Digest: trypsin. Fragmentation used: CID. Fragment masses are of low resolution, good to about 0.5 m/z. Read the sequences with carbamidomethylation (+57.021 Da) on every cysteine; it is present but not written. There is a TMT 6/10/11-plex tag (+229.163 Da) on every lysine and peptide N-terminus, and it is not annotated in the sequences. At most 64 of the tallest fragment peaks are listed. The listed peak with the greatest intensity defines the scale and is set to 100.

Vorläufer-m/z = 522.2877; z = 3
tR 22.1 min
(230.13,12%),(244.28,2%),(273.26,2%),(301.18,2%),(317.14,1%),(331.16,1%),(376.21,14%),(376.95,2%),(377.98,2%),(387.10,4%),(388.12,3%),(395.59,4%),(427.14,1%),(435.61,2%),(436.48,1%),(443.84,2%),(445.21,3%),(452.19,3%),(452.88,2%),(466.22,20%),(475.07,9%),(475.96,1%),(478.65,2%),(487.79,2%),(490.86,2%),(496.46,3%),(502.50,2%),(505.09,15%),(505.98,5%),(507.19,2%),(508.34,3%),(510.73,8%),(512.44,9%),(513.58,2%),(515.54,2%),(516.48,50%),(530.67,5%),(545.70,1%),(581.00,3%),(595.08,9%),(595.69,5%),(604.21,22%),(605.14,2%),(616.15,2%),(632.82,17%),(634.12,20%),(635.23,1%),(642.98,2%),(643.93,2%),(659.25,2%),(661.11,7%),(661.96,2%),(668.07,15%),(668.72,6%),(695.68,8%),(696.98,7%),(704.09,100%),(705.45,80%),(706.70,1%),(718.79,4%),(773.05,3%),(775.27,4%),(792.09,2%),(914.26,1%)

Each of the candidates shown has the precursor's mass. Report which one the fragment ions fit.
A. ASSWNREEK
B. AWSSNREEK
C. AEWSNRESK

Answer: A, ASSWNREEK.

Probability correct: 99%
Annotation:
| m/z | ion |
|---|---|
| 376.21 | y1 |
| 505.09 | y2 |
| 634.12 | y3 |
| 395.59 | y4^2+ |
| 632.82 | y8^2+ |
| 301.18 | b1 |
| 475.07 | b3 |
| 661.11 | b4 |
| 775.27 | b5 |
| 466.22 | b6^2+ |
| 530.67 | b7^2+ |
| 595.08 | b8^2+ |
| 616.15 | y3-18 |
| 516.48 | precursor-18^3+ |
| 475.96 | b3 13C |
| 505.98 | y2 13C |
| 635.23 | y3 13C |
| 661.96 | b4 13C |